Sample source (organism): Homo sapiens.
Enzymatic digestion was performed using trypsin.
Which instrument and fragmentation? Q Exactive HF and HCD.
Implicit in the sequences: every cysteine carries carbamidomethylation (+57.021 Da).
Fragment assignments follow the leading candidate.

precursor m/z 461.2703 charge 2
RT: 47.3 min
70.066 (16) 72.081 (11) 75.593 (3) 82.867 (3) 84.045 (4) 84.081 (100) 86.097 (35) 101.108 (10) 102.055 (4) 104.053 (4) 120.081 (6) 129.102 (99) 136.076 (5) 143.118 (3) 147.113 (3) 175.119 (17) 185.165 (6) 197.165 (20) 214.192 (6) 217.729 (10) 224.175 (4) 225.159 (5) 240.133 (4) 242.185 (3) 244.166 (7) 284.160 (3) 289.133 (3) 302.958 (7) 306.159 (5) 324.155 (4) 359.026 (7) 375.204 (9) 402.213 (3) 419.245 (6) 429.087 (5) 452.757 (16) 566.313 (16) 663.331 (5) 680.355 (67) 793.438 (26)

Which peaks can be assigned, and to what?
imm. K-NH3 (84.081) | y5 (680.355) | imm. L/I (86.097) | y6 (793.438) | y1 (175.119) | prec-NH3++ (452.757) | y4 (566.313) | a1 (101.108) | INF internal (375.204) | imm. F (120.081) | y3 (419.245) | a2 (214.192) | y5-NH3 (663.331) | y2 (306.159) | b2-NH3 (225.159) | b2-H2O (224.175) | imm. M (104.053) | y3-NH3 (402.213) | b2 (242.185) | y2-NH3 (289.133)

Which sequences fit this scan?
KINFLMR - very strong

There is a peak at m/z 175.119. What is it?
The ion y1 gives the peak at m/z 175.119; it corresponds to the last residue (R), charge 1+.

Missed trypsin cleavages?
1, on the C-terminal side of K1.

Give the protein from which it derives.
Small ribosomal subunit protein bS21m (MRPS21, P82921), residues 71 to 77.

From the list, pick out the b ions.
b2.